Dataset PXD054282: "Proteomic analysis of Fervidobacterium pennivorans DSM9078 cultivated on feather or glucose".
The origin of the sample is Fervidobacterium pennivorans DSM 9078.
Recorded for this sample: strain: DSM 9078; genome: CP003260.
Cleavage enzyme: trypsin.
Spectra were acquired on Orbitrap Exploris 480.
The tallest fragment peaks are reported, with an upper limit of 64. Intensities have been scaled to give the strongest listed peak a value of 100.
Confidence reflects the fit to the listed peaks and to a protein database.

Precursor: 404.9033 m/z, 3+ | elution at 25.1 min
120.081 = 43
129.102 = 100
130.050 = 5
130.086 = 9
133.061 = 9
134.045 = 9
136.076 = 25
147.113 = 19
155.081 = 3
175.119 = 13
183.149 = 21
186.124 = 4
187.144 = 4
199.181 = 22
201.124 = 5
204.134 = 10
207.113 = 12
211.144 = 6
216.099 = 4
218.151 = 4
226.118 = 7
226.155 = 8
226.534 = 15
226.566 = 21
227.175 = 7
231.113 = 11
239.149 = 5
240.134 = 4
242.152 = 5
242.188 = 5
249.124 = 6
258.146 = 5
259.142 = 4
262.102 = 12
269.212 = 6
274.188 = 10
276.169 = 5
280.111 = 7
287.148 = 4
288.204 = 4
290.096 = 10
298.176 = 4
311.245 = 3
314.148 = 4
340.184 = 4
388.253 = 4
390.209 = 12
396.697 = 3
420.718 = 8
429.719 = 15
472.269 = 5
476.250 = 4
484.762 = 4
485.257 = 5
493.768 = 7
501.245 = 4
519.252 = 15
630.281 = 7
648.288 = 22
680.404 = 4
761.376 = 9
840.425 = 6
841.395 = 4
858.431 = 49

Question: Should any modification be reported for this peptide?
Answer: No, there is none to report.

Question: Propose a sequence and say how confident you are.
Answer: {"LLKPIEENTR": "99%"}

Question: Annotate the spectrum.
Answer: [(175.119, "y1"), (199.181, "a2"), (218.151, "b4-NH3^2+"), (227.175, "b2"), (259.142, "y2-NH3"), (276.169, "y2"), (340.184, "internal PIE"), (390.209, "y3"), (420.718, "y7-H2O^2+"), (429.719, "y7^2+"), (484.762, "y8-H2O^2+"), (485.257, "y8-NH3^2+"), (493.768, "y8^2+"), (501.245, "y4-H2O"), (519.252, "y4"), (630.281, "y5-H2O"), (648.288, "y5"), (761.376, "y6"), (840.425, "y7-H2O"), (858.431, "y7")]

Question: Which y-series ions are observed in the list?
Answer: y1, y2, y3, y4, y5, y6, y7 and y8.

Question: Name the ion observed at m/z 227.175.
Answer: m/z 227.175 is b2: the first 2 residues (LL), charge 1+.

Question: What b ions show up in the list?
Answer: b2.